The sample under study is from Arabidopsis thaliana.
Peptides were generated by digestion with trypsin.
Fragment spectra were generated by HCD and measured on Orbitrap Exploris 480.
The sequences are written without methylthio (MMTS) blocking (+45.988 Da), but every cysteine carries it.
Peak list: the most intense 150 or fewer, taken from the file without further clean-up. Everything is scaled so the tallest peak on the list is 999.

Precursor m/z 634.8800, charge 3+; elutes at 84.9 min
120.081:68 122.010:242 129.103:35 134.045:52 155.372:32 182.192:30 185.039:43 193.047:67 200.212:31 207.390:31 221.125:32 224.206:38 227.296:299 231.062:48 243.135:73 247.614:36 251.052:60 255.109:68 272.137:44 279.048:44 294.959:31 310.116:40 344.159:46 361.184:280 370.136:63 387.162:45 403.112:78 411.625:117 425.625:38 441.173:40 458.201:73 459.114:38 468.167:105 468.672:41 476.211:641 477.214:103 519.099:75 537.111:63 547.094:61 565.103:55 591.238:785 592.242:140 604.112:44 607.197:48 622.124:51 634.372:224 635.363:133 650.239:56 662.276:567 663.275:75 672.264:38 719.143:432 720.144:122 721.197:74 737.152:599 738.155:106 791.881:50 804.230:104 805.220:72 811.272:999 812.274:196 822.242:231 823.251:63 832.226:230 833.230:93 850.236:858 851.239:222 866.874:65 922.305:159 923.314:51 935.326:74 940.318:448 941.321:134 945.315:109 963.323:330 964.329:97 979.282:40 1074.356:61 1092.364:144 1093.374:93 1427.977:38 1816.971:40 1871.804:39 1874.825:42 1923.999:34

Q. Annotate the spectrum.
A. 134.045: y1 +D | 361.184: y3 +RA | 476.211: y4 +D | 591.238: y5 +D | 662.276: y6 +A | 811.272: y7 +C | 940.318: y8 +E | 279.048: b2 +EC | 565.103: b4 +CH | 622.124: b5 +G | 737.152: b6 +D | 850.236: b7 +L | 425.625: b7^2 | 963.323: b8 +L | 1092.364: b9 +E | 344.159: y3-NH3 | 458.201: y4-H2O | 922.305: y8-H2O | 547.094: b4-H2O | 604.112: b5-H2O | 719.143: b6-H2O | 832.226: b7-H2O | 945.315: b8-H2O | 1074.356: b9-H2O | 251.052: a2 | 537.111: a4 | 822.242: a7 | 935.326: a8 | 231.062: int(DD) | 243.135: int(LE) | 272.137: int(DR) | 310.116: int(HGD) | 387.162: int(DDR) | 459.114: int(CHGD) | 477.214: y4+i | 592.242: y5+i | 663.275: y6+i | 720.144: b6-H2O+i | 738.155: b6+i | 812.274: y7+i | 823.251: a7+i | 833.230: b7-H2O+i | 851.239: b7+i | 923.314: y8-H2O+i | 941.321: y8+i | 964.329: b8+i | 1093.374: b9+i

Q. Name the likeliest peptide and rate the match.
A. ECCHGDLLECADDRAD, probability 99%

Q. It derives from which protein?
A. Albumin (ALB, P02769, Bos taurus), residues 267 to 282 (shared; other genes: 1).

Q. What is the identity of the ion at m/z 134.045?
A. Identity of m/z 134.045: y1 - the last residue (D), charge 1+.

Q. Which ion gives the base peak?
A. m/z 811.272 is identified as y7, representing the last 7 residues (CADDRAD), charge 1+.